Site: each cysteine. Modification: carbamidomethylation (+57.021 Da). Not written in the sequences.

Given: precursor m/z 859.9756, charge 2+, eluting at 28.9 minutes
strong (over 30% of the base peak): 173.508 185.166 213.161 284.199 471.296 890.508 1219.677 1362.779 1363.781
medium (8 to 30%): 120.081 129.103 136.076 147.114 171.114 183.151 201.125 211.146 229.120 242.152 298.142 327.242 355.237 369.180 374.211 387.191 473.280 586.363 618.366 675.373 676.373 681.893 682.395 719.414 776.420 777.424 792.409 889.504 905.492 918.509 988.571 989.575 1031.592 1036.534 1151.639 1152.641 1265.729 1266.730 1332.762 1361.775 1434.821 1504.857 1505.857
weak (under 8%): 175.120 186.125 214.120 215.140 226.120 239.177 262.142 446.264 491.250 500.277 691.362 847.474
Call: DISAISTLAQTFPNLK
Confidence: 99%
Chemical formula: C77H127N19O25
Calculated mass: 1717.9251 Da
Mass error: +6.7 ppm
Share of listed intensity explained: 22%
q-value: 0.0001
Protein: mRNA export factor MEX67 (MEX67, Q99257)
Position in protein: 176-191
Protein's organism: Saccharomyces cerevisiae
Measured neutral mass: 1717.937 Da
Interpreted peaks: y1 +K (147.114), y4 +PNL (471.296), y5 +F (618.366), y6 +T (719.414), y7 +Q (847.474), y8 +A (918.509), y9 +L (1031.592), y11 +ST (1219.677), y12 +I (1332.762), b2 +DI (229.120), b4 +SA (387.191), b5 +I (500.277), y1-H2O (129.103), b3-H2O (298.142), b4-H2O (369.180), a2 (201.125), F immonium (120.081)

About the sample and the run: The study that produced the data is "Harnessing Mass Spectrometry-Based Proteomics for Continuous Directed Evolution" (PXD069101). The origin of the sample is Saccharomyces cerevisiae. Sample conditions: method: nano C18 LC, Orbitrap Fusion DDA, label-free. Proteolysis was carried out with trypsin. Fragmentation: HCD.